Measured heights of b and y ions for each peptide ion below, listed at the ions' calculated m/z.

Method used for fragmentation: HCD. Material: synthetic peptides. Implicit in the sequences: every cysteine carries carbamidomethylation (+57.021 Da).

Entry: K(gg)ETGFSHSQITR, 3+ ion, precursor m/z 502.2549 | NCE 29
* 175.119  0.100 <y1>
* 276.167  0.040 <y2>
* 371.204  0.140 <y6++>
* 372.188  0.070 <b2>
* 389.251  0.080 <y3>
* 414.720  0.120 <y7++>
* 451.212  0.040 <b7++>
* 473.235  0.050 <b3>
* 488.254  0.070 <y8++>
* 494.728  0.020 <b8++>
* 516.765  0.190 <y9++>
* 517.309  0.100 <y4>
* 567.289  1.000 <y10++>
* 604.341  0.450 <y5>
* 631.810  0.290 <y11++>
* 677.325  0.020 <b5>
* 741.400  0.120 <y6>
* 764.357  0.060 <b6>
* 828.432  0.100 <y7>
* 1032.522  0.020 <y9>
* 1133.570  0.020 <y10>

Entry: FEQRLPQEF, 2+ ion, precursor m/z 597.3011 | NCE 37
* 166.086  0.590 <y1>
* 277.118  0.740 <b2>
* 281.143  0.060 <b4++>
* 295.129  0.030 <y2>
* 337.685  0.060 <b5++>
* 386.211  0.080 <b6++>
* 405.177  0.130 <b3>
* 423.187  0.030 <y3>
* 450.240  0.030 <b7++>
* 520.240  0.180 <y4>
* 561.278  1.000 <b4>
* 633.324  0.030 <y5>
* 674.362  0.510 <b5>
* 771.415  0.050 <b6>
* 789.425  0.180 <y6>
* 899.473  0.490 <b7>
* 917.484  0.470 <y7>
* 1028.516  0.180 <b8>
* 1046.526  0.150 <y8>

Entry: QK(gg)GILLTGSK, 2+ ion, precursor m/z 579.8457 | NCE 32
* 147.113  0.150 <y1>
* 234.145  0.160 <y2>
* 291.166  0.400 <y3>
* 371.204  0.070 <b2>
* 392.214  0.700 <y4>
* 428.225  0.020 <b3>
* 505.298  0.500 <y5>
* 515.816  0.050 <y9++>
* 618.382  0.690 <y6>
* 654.393  0.010 <b5>
* 731.466  0.120 <y7>
* 767.477  0.020 <b6>
* 788.488  1.000 <y8>
* 925.547  0.010 <b8>
* 1012.579  0.030 <b9>
* 1030.625  0.050 <y9>

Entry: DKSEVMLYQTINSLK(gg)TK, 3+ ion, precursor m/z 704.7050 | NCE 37
* 147.113  0.110 <y1>
* 244.129  0.210 <b2>
* 248.160  0.190 <y2>
* 331.161  0.070 <b3>
* 402.202  0.030 <b7++>
* 460.204  0.120 <b4>
* 490.298  0.760 <y3>
* 559.272  0.280 <b5>
* 603.382  0.270 <y4>
* 690.313  0.340 <b6>
* 690.414  0.440 <y5>
* 803.397  0.590 <b7>
* 804.457  1.000 <y6>
* 917.541  0.320 <y7>
* 966.460  0.170 <b8>
* 983.501  0.030 <b16++>
* 1018.589  0.270 <y8>
* 1094.519  0.060 <b9>
* 1146.648  0.080 <y9>
* 1195.566  0.020 <b10>
* 1309.711  0.030 <y10>

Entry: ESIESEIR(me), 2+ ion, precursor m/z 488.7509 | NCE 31
* 189.135  0.180 <y1>
* 217.082  0.120 <b2>
* 302.219  0.330 <y2>
* 330.166  0.040 <b3>
* 380.714  0.020 <y6++>
* 431.261  0.140 <y3>
* 459.209  0.010 <b4>
* 518.293  0.850 <y4>
* 647.336  1.000 <y5>
* 760.420  0.230 <y6>
* 847.452  0.070 <y7>

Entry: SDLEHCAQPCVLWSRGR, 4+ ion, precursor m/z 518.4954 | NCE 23
* 203.066  0.100 <b2>
* 377.534  0.220 <y9+++>
* 407.163  0.040 <b7++>
* 437.256  0.030 <y7++>
* 471.193  0.140 <b8++>
* 517.272  0.040 <y8++>
* 542.930  0.050 <y13+++>
* 565.798  1.000 <y9++>
* 585.944  0.060 <y14+++>
* 623.638  0.270 <y15+++>
* 629.827  0.020 <y10++>
* 661.981  0.060 <y16+++>
* 665.346  0.010 <y11++>
* 745.361  0.020 <y12++>
* 813.320  0.060 <b7>
* 941.378  0.070 <b8>